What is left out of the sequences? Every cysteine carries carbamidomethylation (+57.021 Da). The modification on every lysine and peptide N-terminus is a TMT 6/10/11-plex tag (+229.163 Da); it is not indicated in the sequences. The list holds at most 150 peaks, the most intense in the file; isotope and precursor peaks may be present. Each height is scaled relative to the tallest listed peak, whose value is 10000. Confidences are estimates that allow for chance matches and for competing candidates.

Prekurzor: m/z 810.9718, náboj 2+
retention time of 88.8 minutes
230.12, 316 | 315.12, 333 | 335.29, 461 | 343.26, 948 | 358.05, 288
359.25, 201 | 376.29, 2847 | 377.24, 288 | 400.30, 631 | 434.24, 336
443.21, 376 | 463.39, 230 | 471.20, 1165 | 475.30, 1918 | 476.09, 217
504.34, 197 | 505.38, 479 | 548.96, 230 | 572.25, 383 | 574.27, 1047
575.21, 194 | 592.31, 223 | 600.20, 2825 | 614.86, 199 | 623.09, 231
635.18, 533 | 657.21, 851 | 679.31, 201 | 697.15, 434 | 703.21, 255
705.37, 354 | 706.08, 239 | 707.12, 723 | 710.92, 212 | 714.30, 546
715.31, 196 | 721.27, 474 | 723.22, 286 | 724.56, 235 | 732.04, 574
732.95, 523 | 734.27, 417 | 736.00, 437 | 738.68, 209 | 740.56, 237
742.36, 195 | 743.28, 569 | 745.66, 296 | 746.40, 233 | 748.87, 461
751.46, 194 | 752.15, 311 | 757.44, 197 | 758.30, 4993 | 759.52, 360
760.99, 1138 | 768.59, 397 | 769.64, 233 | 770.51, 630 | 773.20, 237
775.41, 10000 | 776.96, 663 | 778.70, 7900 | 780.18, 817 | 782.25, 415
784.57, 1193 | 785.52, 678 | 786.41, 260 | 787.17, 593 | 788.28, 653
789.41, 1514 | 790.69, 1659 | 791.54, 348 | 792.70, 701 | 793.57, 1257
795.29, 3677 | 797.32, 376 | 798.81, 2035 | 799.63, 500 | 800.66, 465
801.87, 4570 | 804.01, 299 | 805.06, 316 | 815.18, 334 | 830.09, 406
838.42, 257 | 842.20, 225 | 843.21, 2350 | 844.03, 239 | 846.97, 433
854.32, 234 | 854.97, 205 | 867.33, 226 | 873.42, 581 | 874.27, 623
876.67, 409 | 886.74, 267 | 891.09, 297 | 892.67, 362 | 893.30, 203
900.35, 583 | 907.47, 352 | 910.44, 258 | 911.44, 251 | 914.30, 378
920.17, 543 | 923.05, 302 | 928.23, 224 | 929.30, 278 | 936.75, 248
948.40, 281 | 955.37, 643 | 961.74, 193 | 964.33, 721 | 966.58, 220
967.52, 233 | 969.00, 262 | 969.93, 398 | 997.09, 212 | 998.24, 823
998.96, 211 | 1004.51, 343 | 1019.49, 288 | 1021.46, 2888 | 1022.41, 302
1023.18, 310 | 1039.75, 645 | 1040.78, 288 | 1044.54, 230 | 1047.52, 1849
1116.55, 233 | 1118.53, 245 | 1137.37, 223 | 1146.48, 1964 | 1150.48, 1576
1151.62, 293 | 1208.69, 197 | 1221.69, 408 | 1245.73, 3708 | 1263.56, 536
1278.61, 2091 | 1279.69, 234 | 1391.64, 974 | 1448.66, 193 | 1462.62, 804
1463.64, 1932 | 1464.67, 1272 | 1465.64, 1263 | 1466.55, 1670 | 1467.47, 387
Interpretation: LGAEGGEGFVVK [0.99]
Mods: only the fixed ones | Formula: C68[13C]8H123N15[15N]2O21 | Precursor mass error: +0.1 ppm | Matched intensity: 39% | Backbone bonds with an ion: 11 of 11 | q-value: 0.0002 | Protein match: Heterogeneous nuclear ribonucleoprotein H (Hnrnph1, O35737) | Protein positions: 3-14 | Taxon: Mus musculus | Cleavage: one end was not made by the enzyme | Order not shown by the fragments: none
Fragment ions:
| m/z | ion |
|---|---|
| 376.29 | y1 |
| 475.30 | y2 |
| 574.27 | y3 |
| 721.27 | y4 |
| 778.70 | y5 |
| 907.47 | y6 |
| 1021.46 | y8 |
| 1150.48 | y9 |
| 1278.61 | y11 |
| 343.26 | b1 |
| 400.30 | b2 |
| 471.20 | b3 |
| 600.20 | b4 |
| 657.21 | b5 |
| 714.30 | b6 |
| 843.21 | b7 |
| 900.35 | b8 |
| 1047.52 | b9 |
| 1146.48 | b10 |
| 1245.73 | b11 |
| 1004.51 | y8-NH3 |
| 315.12 | a1 |
| 443.21 | a3 |
| 572.25 | a4 |
| 801.87 | p-H2O++ |
| 377.24 | y1 M+1 |
| 575.21 | y3 M+1 |
| 715.31 | b6 M+1 |
| 844.03 | b7 M+1 |
| 1022.41 | y8 M+1 |
| 1151.62 | y9 M+1 |
| 1279.69 | y11 M+1 |

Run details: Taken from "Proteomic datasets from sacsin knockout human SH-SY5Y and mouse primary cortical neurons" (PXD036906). The sample was prepared from Mus musculus. The peptides come from proteins digested with trypsin. MS/MS fragmentation: CID. Fragment tolerance: 0.5 m/z.